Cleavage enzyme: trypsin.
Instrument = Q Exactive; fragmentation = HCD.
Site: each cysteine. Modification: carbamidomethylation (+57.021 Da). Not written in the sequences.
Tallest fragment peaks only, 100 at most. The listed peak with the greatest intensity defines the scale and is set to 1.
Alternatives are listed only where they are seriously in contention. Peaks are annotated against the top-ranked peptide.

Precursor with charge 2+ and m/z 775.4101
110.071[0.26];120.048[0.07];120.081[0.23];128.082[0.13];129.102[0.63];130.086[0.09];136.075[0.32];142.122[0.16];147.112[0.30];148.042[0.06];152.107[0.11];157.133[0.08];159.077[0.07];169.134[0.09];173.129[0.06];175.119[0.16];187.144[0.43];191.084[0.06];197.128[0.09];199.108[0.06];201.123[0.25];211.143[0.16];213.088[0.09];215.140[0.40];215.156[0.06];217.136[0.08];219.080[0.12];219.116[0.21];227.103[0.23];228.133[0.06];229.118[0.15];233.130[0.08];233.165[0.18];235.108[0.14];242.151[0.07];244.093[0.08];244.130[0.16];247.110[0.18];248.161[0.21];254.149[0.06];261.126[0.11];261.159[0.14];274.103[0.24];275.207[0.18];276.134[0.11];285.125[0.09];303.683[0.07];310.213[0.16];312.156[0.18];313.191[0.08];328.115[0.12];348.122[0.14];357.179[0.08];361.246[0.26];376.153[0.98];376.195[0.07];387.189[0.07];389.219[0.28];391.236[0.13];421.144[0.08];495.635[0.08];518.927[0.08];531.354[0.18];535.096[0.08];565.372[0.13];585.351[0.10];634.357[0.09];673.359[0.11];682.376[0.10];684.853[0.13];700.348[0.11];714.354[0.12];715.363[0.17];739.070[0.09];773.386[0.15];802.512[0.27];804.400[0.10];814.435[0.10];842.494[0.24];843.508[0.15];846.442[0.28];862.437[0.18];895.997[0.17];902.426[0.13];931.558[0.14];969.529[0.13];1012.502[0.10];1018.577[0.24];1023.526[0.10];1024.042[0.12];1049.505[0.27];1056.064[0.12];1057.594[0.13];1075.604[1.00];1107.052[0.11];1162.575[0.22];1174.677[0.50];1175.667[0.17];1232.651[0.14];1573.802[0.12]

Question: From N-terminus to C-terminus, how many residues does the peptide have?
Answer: Residues: 15.

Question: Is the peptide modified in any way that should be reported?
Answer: Yes. The peptide carries the following: oxidation on M3.

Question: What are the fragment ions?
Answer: 147.112 -> y1 +K | 248.161 -> y2 +T | 361.246 -> y3 +I | 531.354 -> y5 +GI | 802.512 -> y8 +GTL | 931.558 -> y9 +E | 1018.577 -> y10 +S | 1075.604 -> y11 +G | 1174.677 -> y12 +V | 229.118 -> b2 +DL | 376.153 -> b3 +M[+15.9949] | 129.102 -> y1-H2O | 130.086 -> y1-NH3 | 1057.594 -> y11-H2O | 312.156 -> b3-CH4SO | 1012.502 -> b11-CH4SO | 201.123 -> a2 | 244.130 -> internal-VGS | 274.103 -> internal-GSE

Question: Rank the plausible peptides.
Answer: DLM[+15.9949]VGSEGTLGIITK, 99%

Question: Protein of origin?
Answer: Glycolate oxidase, subunit GlcD (ANACAC_01353, B0MCR1, Anaerostipes caccae), residues 198 to 212.

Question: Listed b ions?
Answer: b2 and b3.